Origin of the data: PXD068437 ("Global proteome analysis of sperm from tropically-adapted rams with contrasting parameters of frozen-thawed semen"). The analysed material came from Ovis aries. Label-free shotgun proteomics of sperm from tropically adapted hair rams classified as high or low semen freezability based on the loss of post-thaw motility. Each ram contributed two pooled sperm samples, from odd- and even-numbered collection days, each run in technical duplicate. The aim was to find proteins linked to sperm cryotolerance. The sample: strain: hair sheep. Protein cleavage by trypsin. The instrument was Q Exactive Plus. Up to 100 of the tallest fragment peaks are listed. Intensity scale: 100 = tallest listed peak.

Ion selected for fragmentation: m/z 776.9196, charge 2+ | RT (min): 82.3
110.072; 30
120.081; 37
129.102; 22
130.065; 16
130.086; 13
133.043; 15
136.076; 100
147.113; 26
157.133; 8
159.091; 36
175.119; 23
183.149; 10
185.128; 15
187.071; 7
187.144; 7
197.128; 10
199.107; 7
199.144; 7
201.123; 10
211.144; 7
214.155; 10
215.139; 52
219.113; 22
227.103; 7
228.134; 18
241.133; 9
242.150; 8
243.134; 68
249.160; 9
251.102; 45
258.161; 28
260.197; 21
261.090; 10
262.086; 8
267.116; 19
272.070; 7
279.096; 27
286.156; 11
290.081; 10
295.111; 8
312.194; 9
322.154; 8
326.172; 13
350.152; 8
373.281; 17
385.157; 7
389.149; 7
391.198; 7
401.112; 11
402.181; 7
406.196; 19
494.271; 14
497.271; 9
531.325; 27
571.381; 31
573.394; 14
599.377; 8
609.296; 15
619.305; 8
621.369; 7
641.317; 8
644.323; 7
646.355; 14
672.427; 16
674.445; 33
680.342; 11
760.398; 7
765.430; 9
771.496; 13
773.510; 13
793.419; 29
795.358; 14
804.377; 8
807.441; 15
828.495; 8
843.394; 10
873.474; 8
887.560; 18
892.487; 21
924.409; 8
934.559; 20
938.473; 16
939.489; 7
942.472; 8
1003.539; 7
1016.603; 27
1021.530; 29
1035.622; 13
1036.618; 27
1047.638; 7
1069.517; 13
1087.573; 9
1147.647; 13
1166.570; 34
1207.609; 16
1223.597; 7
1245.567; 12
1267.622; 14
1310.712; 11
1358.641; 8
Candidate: LEYMENVTSLILK [0.99]
Formula: C70H117N15O22S; Mass error: +1.8 ppm; Intensity explained: 29%; Measured neutral mass: 1551.825 Da; Order taken from the database: L1-E2, S9-L10
Fragment annotation: y1-H2O at 129.10 | y1-NH3 at 130.09 | imm. Y at 136.08 | y1 at 147.11 | a2 at 215.14 | b2 at 243.13 | y2 at 260.20 | y3 at 373.28 | b3 at 406.20 | y5 at 573.39 | y6 at 674.45 | y7 at 773.51 | y8 at 887.56 | y9 at 1016.60 | y10 at 1147.65 | y11 at 1310.71
Probably co-isolated: DYLNLYVTPTLLK/2 at m/z 776.94, with b2 at 279.10 | y5 at 571.38 | b5 at 619.31 | y6 at 672.43 | y7 at 771.50 | y8 at 934.56 | y9 at 1047.64